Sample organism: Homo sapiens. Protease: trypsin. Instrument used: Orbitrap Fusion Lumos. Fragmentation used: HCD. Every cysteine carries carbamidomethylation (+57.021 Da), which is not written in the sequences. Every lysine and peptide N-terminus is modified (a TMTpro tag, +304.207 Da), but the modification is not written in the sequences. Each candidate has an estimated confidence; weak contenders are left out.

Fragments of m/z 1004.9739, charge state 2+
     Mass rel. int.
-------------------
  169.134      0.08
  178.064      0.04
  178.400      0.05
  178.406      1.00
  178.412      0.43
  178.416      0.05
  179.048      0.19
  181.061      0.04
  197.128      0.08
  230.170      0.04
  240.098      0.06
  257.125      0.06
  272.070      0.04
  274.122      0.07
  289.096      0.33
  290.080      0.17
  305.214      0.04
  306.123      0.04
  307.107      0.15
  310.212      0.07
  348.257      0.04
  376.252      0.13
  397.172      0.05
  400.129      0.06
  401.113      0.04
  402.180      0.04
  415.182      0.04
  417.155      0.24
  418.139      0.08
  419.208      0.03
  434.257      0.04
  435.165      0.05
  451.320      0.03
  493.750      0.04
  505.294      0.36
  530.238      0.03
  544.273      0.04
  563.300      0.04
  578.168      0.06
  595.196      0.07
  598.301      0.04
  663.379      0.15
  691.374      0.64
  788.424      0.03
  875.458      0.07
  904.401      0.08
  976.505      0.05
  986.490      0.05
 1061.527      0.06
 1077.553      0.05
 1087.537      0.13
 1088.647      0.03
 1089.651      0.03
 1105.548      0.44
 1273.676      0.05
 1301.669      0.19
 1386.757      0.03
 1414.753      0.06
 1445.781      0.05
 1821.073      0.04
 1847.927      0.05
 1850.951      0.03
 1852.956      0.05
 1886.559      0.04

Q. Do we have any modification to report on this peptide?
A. No, nothing to report.

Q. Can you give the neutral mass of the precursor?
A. 2007.933 Da, calculated as (m/z − 1.00728) × 2.

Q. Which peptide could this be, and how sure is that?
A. AEWPSETPVLCQQC
Assignment confidence: 0.99
Competing matches: none in contention

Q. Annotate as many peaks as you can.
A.
int PV-CO: 169.134
y1: 179.048
int PV: 197.128
int QQ: 257.125
int LC: 274.122
y2-H2O: 289.096
y2-NH3: 290.080
intact tag: 305.214
y2: 307.107
int PVL: 310.212
a1: 348.257
b1: 376.252
int LCQ: 402.180
int PSET: 415.182
y3-H2O: 417.155
y3-NH3: 418.139
y3: 435.165
b2: 505.294
int LCQQ: 530.238
y4-NH3: 578.168
y4: 595.196
int PVLCQ: 598.301
a3: 663.379
b3: 691.374
b4: 788.424
b5: 875.458
y7: 904.401
b6-H2O: 986.490
a7: 1077.553
b7-H2O: 1087.537
b7: 1105.548
a9: 1273.676
b9: 1301.669
a10: 1386.757
b10: 1414.753

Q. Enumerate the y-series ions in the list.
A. y1, y2, y3, y4 and y7.

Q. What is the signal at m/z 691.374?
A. m/z 691.374 is due to b3, that is, the first 3 residues (AEW), charge 1+.

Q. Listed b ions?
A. b1, b2, b3, b4, b5, b7, b9 and b10.